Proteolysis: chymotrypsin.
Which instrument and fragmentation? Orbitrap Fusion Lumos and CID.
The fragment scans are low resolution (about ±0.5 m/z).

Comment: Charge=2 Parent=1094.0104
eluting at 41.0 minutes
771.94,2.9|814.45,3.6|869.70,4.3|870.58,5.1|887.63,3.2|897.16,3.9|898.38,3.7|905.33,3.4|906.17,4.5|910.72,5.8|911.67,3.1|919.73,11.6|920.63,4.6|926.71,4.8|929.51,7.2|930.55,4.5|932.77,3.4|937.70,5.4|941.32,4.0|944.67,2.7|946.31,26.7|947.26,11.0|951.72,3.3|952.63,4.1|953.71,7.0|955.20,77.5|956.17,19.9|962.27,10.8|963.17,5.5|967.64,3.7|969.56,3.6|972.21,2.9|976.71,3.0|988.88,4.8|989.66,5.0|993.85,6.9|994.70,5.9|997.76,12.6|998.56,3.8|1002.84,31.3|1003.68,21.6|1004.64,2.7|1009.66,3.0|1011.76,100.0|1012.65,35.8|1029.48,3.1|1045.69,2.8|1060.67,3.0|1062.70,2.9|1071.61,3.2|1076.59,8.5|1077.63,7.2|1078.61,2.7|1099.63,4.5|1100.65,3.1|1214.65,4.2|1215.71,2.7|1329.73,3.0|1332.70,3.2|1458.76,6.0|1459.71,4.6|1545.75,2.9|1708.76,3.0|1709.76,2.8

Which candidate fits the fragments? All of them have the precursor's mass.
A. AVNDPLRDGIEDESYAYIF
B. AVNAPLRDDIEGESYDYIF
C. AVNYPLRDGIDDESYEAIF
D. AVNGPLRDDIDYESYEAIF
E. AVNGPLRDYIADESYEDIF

Answer: C

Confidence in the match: near certain
Peak labels: b7 = 814.45; b16(2+) = 919.73; b8 = 929.51; b8 isotope = 930.55; b17(2+) = 955.20; b9-NH3 = 969.56; b18(2+) = 1011.76; b10 = 1099.63; b10 isotope = 1100.65; b11 = 1214.65; b11 isotope = 1215.71; b12 = 1329.73; b13 = 1458.76; b13 isotope = 1459.71; b14 = 1545.75; b15 = 1708.76; b15 isotope = 1709.76